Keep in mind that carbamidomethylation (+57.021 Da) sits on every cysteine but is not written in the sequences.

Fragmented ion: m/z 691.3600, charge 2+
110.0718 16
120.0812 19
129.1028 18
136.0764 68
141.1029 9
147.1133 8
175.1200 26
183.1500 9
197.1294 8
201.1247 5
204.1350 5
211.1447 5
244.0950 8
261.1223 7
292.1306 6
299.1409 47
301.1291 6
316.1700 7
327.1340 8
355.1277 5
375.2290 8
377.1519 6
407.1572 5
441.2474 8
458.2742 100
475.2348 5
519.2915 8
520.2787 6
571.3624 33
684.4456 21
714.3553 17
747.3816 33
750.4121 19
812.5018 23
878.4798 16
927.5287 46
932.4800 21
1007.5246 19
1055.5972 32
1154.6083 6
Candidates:
1. YYQDQLLPVSR (secure, 99%)
Elemental formula: C63H96N16O19
Share of listed intensity explained: 64%
Stretches of unproven order: P8-S10
Peak assignments:
imm(Y): 136.0764
y1: 175.1200
internal LP-CO: 183.1500
internal PV: 197.1294
internal LP: 211.1447
internal QD: 244.0950
internal YQ: 292.1306
a2: 299.1409
b2: 327.1340
internal YQD: 407.1572
y4-NH3: 441.2474
y4: 458.2742
y9-H2O²⁺: 519.2915
y5: 571.3624
y6: 684.4456
y7: 812.5018
y8: 927.5287
y9: 1055.5972

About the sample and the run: Material from Homo sapiens was analysed. MS2 fragmentation method: HCD.